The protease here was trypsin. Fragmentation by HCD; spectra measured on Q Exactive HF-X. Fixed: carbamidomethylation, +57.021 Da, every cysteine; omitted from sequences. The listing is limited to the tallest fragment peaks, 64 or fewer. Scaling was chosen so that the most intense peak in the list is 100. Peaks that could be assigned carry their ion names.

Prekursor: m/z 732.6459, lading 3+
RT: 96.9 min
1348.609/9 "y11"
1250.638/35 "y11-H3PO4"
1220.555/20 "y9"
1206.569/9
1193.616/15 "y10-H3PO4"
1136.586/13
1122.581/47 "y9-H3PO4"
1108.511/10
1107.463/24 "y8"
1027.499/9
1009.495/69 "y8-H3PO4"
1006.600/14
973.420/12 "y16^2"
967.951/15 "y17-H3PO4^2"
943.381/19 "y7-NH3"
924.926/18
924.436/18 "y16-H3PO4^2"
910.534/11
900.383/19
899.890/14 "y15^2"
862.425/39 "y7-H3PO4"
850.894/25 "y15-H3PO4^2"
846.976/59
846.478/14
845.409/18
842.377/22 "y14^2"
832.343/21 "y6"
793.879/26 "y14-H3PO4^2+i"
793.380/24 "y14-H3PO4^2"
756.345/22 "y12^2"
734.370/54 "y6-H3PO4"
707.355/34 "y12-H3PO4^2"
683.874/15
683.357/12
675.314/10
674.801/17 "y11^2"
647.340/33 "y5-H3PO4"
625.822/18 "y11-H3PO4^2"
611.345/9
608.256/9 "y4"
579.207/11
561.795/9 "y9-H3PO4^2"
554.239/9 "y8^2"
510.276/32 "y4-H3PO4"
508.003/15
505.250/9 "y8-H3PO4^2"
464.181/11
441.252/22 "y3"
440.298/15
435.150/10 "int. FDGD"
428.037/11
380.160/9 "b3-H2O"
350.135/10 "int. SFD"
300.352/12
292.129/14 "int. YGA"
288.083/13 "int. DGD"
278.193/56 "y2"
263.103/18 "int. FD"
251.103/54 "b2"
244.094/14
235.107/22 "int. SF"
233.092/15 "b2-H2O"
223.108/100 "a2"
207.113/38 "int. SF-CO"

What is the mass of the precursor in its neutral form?
2194.916 Da, calculated as (m/z − 1.00728) × 3.

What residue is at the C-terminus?
R (arginine).

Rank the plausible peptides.
#1 YSFDGDYGALFQSHS(ph)YPR(+6)	secure